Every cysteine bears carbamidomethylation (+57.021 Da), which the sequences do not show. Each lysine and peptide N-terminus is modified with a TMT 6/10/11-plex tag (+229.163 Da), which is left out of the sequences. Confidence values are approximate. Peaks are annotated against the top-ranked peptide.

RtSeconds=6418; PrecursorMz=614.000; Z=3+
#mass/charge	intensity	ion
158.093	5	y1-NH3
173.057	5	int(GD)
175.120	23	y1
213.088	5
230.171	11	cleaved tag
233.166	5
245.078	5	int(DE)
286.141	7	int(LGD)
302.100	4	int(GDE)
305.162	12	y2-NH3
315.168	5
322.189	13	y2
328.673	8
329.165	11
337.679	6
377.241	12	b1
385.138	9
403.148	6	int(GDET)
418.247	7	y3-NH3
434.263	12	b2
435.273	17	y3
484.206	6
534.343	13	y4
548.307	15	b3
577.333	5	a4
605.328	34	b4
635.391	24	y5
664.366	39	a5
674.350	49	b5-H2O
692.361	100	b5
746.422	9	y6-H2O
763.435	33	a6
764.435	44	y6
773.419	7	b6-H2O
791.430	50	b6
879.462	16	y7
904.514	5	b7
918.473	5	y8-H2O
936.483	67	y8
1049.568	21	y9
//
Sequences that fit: {"FGNGSVLGDETVLFR": "99%"}
Mods: only the fixed ones; Monoisotopic mass: 1838.9730 Da; Cleavages seen: 14 of 14; Source protein: CO dehydrogenase/acetyl-CoA synthase delta subunit, TIM barrel (Dhaf_2796, B8FXA1); Residues: 66-80; Species: Desulfitobacterium hafniense; Neutral mass: 1838.978 Da; Residues the ladder does not order: none

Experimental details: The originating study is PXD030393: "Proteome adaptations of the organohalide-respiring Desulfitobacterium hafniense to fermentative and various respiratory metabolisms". Derived from Desulfitobacterium hafniense DCB-2. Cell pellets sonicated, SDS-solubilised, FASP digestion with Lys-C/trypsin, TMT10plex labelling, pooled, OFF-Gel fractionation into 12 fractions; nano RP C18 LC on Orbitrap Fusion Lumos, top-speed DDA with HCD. The protein sample was treated with trypsin for digestion. Acquisition details: instrument Orbitrap Fusion Lumos, fragmentation HCD.